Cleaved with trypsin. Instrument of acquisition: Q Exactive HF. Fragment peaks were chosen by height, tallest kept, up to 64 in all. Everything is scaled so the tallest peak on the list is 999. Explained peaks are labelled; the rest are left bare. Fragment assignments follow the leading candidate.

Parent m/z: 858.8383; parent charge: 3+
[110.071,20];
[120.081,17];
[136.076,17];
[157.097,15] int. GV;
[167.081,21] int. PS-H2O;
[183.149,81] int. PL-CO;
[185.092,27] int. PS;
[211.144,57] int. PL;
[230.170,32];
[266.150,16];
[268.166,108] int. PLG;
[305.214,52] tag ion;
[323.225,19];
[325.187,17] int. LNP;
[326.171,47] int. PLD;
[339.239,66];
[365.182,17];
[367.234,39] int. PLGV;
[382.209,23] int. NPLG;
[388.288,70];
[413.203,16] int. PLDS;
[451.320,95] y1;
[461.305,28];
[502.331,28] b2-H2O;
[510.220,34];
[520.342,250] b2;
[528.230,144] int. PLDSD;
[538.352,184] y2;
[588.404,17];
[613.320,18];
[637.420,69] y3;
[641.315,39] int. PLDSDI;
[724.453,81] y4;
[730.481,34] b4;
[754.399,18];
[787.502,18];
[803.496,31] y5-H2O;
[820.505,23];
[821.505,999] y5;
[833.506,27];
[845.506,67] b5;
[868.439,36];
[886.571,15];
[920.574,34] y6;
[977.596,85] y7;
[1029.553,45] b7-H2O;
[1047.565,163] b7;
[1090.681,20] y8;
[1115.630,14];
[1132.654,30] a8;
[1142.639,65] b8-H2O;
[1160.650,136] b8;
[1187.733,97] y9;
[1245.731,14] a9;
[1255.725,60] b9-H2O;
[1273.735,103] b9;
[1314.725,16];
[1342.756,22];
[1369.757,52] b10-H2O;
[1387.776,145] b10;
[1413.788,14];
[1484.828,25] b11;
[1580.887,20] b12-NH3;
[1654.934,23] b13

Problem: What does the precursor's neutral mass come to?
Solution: 2573.493 Da, from (m/z − 1.00728) × 3.

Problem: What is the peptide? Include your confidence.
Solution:
- SK(tmtpro)PLDSDILNPLGVPSVSK(tmtpro) 0.99